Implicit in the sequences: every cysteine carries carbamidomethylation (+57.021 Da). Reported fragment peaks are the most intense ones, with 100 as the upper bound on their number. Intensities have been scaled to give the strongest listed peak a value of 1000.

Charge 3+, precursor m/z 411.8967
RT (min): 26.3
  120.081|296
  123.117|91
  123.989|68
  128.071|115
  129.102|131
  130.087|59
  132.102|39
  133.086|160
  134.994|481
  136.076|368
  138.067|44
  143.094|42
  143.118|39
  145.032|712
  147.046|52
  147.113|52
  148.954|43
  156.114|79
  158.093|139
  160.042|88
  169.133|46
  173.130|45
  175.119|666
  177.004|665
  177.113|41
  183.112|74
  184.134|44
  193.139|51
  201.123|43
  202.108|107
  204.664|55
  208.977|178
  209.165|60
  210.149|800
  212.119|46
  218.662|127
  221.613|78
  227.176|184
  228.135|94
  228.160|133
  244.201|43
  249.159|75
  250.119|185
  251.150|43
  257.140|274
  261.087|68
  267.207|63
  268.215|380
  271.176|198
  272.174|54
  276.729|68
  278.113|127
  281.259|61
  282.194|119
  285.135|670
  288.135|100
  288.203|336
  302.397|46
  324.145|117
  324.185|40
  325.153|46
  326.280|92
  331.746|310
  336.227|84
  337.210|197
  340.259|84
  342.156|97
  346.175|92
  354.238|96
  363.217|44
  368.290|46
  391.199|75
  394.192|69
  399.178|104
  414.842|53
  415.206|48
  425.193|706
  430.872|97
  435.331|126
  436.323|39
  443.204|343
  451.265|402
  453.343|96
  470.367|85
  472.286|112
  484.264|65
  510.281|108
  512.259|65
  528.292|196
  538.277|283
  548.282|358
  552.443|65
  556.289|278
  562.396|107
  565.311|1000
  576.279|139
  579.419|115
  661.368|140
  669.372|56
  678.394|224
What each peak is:
y1 +R	175.119
y2 +L	288.203
y3 +Y	451.265
y4 +N	565.311
y5 +L	678.394
b2 +HF	285.135
b3 +G	342.156
b4 +T	443.204
b5 +I	556.289
b6 +L	669.372
y1-NH3	158.093
y2-NH3	271.176
y4-NH3	548.282
y5-NH3	661.368
b3-H2O	324.145
b4-H2O	425.193
b5-H2O	538.277
a2	257.140
a5	528.292
int. IL	227.176
int. LN	228.135
int. NY-CO	250.119
int. NY	278.113
int. LNY	391.199
imm(F)	120.081
imm(Y)	136.076
Putative peptide: HFGTILNYLR 0.99
Modified residues: none
Elemental formula: C58H88N16O14
Calculated mass: 1232.6666 Da
Explained intensity: 47%
Backbone bonds with an ion: 8 of 9

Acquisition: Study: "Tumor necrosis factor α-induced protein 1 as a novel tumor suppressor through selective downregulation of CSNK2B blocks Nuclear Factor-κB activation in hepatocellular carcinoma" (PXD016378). The sample derives from Homo sapiens. The digesting enzyme was trypsin. Fragmentation was carried out by HCD, with Q Exactive HF-X as the instrument.